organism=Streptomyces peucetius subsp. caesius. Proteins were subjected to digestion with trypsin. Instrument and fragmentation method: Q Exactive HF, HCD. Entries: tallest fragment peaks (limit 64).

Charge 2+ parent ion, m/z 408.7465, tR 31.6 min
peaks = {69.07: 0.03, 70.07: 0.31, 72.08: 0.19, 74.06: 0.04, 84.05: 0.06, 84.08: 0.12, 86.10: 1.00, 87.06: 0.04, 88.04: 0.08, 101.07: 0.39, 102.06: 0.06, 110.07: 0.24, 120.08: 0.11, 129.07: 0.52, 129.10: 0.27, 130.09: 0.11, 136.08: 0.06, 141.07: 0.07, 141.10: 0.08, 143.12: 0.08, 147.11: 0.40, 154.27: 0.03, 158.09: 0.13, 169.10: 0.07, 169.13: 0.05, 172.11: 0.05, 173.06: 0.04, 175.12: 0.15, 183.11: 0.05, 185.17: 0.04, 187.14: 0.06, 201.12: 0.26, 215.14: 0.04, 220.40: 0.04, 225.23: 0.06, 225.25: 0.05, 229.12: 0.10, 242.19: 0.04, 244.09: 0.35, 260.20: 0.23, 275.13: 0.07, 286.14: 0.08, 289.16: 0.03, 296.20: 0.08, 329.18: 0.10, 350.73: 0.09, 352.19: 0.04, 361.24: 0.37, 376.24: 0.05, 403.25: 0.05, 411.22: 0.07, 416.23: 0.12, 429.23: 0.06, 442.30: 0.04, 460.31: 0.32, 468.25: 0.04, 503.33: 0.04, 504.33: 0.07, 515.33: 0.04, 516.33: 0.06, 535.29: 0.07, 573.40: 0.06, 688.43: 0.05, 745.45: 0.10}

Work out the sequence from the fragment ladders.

A precursor at m/z 408.7465 with charge 2+ means a neutral mass of 815.478 Da.

y-ion series, C-terminus onward, starting at 19.018 (water plus a proton):
y1 147.11: +128.09 = K
y2 260.20: +113.09 = L/I
y3 361.24: +101.04 = T
y4 460.31: +99.07 = V
y5 573.40: +113.09 = L/I
y6 688.43: +115.03 = D
y7 745.45: +57.02 = G
Final y -> MH+: 71.04 = A

b series, reading in from the N-terminus, initial value a proton (1.007):
b 129.07: +128.06 = a gap, perhaps Q, or A + G
b 244.09: +115.02 = D

The peptide AGDIVTLK is the match, with a theoretical mass of 815.475 Da. The steps do not tell L from I, so the letters chosen there are not shown by the ladders.

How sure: very high, 99%
Labelled peaks:
72.08,Imm-V
74.06,Imm-T
84.08,Imm-K-NH3
86.10,Imm-L/I
88.04,Imm-D
101.07,a2
129.07,b2
129.10,y1-H2O
130.09,y1-NH3
147.11,y1
173.06,int GD
183.11,int VT-H2O
187.14,int TL-CO
201.12,int VT
215.14,int TL
229.12,int DI
242.19,y2-H2O
244.09,b3
260.20,y2
286.14,int GDI
361.24,y3
429.23,int DIVT
442.30,y4-H2O
460.31,y4
573.40,y5
688.43,y6
745.45,y7